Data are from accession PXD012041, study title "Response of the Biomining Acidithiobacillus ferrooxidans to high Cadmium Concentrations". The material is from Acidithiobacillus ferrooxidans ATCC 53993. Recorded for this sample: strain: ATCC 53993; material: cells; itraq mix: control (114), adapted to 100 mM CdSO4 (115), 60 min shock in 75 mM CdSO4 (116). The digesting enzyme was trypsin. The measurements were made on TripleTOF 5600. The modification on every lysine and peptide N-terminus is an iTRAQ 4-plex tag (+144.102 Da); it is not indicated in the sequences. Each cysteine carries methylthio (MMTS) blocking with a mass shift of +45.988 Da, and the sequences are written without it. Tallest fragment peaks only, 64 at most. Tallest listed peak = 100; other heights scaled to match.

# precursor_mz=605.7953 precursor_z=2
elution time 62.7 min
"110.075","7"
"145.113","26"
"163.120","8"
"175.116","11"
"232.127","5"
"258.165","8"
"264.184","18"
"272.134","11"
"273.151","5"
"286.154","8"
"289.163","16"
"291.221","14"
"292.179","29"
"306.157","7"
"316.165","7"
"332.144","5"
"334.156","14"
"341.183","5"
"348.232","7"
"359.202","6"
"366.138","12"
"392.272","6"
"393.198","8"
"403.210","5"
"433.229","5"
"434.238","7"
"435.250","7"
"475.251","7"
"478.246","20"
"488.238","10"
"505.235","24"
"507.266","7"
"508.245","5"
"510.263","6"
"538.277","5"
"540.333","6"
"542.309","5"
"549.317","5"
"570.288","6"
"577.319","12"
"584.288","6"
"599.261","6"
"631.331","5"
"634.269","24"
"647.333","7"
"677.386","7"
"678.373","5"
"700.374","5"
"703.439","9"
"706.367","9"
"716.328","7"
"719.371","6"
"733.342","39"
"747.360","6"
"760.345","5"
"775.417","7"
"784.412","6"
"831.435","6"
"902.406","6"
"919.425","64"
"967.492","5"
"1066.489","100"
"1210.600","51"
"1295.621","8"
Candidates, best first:
- FWVESENR: 0.99
Modified residues: only the fixed ones
Precursor mass error: -11.5 ppm
Bonds covered: 6 of 7
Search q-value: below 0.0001
From protein: Large ribosomal subunit protein bL28 (rpmB, B5ENA7)
Organism: Acidithiobacillus ferrooxidans
Measured neutral mass: 1209.576 Da
Residues whose order the peaks leave open: S5-E6
Marked peaks: y1 = 175.116 | y2 = 289.163 | y4 = 505.235 | y5 = 634.269 | y6 = 733.342 | y7 = 919.425 | b1 = 292.179 | b3 = 577.319 | b4 = 706.367 | y2-NH3 = 272.134 | y6-NH3 = 716.328 | y7-NH3 = 902.406 | a1 = 264.184 | a4 = 678.373 | p = 1210.600